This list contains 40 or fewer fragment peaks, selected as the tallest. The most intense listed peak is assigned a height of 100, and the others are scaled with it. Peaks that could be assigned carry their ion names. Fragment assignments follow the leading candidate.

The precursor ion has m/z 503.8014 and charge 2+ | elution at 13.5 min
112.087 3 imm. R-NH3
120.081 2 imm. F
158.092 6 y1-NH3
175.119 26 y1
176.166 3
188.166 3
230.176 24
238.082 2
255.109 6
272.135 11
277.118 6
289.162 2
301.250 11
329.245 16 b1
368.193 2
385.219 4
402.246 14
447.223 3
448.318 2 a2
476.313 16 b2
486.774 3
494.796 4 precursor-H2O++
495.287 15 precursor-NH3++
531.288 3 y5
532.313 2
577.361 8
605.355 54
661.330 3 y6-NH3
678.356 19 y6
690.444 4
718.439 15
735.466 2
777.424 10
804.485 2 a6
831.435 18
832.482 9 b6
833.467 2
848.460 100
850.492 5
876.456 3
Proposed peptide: (tmt)-VFSPATR [0.80]; alternatively anything else [0.20]
Measured neutral mass: 1005.588 Da

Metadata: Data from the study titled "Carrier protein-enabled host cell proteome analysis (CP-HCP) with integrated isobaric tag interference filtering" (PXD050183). Species of origin: Escherichia coli. Sample conditions: strain: DH5-alpha; material: cell lysate digest; medium: LB broth. Cleaved with trypsin. The fragmentation method was HCD, and the measurements were made on Orbitrap Fusion.